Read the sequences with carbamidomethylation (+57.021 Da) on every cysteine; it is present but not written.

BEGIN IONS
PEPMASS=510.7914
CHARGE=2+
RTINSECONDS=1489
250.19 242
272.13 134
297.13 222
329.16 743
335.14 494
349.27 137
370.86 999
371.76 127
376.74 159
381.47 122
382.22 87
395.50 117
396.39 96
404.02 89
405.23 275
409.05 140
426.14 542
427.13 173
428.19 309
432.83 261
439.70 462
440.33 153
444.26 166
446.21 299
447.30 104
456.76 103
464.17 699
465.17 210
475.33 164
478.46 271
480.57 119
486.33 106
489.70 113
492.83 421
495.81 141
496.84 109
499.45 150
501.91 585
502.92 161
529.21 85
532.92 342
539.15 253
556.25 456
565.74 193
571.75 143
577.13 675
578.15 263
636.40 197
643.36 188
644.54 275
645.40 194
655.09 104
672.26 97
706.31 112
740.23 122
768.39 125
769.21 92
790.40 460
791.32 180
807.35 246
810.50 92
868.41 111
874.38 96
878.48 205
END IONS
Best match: AAAYDK[+6.0201]LEK[+6.0201]
How sure: near certain
Alternative assignments: n/a
PTMs: a heavy SILAC label on K6 and a heavy SILAC label on K9
Formula: C33[13C]12H73N11O15
Calculated monoisotopic mass: 1019.5690 Da
Precursor error: -0.8 ppm
Explained intensity: 13%
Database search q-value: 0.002
Species: Mus musculus
Observed mass: 1019.568 Da
Explained peaks:
  529.21 y4
  644.54 y5
  807.35 y6
  878.48 y7
  439.70 y7(2+)
  868.41 b8
  501.91 precursor-H2O(2+)

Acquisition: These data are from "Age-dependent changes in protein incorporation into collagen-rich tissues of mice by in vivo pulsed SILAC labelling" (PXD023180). Sample: Mus musculus. Sample conditions: treatment: pulsed SILAC heavy lysine diet. Protease for the digest: trypsin. Fragmentation | CID. Fragment masses are of low resolution, good to about 0.5 m/z.